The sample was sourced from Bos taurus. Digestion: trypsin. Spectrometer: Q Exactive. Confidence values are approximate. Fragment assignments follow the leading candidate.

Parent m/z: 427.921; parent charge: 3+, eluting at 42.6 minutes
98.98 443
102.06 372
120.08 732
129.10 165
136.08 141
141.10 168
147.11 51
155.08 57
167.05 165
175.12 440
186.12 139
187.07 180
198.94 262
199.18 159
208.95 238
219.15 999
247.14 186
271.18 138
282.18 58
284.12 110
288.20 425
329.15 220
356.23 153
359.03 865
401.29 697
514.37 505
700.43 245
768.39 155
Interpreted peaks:
- y1, 175.12
- y2, 288.20
- y3, 401.29
- y4, 514.37
- y6, 700.43
- b1, 186.12
- b3, 356.23
- b7, 768.39
- y2-NH3, 271.18
- b2-NH3, 282.18
- b2-H2O^2+, 141.10
- int(GPE), 284.12
- Imm-E, 102.06
ID: [+57.0215]-KLGPEGELLIR (85%)
Modified residues: carbamidomethylation on the N-terminus
Backbone bonds with an ion: 7 of 10
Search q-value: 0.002
Protein match: Neutral amino acid transporter B(0) (SLC1A5, Q95JC7)
Neutral mass: 1280.741 Da
Residues whose order the peaks leave open: L2-G3, P4-E5, G6-E7